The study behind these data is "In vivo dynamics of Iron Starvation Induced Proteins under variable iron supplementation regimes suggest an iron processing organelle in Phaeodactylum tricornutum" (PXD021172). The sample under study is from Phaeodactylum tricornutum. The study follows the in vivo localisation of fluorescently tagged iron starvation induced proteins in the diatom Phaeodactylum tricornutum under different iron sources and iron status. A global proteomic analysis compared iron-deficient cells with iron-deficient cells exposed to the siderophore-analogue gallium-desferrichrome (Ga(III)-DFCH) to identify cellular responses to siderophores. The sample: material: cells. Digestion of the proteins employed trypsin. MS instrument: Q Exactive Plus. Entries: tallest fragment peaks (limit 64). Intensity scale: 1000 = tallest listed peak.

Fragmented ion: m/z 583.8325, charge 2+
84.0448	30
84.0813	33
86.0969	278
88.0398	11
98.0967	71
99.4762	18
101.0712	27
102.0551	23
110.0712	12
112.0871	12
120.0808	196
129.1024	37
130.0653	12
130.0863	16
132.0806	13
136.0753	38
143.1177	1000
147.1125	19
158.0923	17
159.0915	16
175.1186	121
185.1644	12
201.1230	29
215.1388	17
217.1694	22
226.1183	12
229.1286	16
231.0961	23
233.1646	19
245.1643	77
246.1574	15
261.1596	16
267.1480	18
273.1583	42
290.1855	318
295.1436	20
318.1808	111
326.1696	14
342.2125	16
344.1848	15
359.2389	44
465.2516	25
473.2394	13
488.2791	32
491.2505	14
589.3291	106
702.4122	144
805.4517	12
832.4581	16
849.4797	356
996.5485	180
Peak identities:
175.12 → y1
246.16 → y2
359.24 → y3
488.28 → y4
589.33 → y5
702.41 → y6
849.48 → y7
996.55 → y8
318.18 → b2
465.25 → b3
158.09 → y1-NH3
229.13 → y2-NH3
342.21 → y3-NH3
832.46 → y7-NH3
143.12 → a1
290.19 → a2
215.14 → internal LT
231.10 → internal TE
233.16 → internal FL-CO
261.16 → internal FL
267.15 → internal FF-CO
295.14 → internal FF
491.25 → internal FLTE
84.04 → Imm-E-H2O
86.10 → Imm-L/I
102.06 → Imm-E
112.09 → Imm-R-NH3
120.08 → Imm-F
Top hit: [Carbamidomethyl]-IFFLTEIAR
Estimated probability: 85%
Modifications: carbamidomethylation on the N-terminus
Molecular formula: C56H87N13O14
Mass error: +0.8 ppm
Backbone bonds with an ion: 8 of 8
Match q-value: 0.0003
Protein match: 4Fe-4S ferredoxin-type domain-containing protein (PTTT1_LOCUS18381, A0A8J9X1R0)
Protein's organism: Phaeodactylum tricornutum
Neutral mass: 1165.650 Da
Order not fixed by the main ion series: none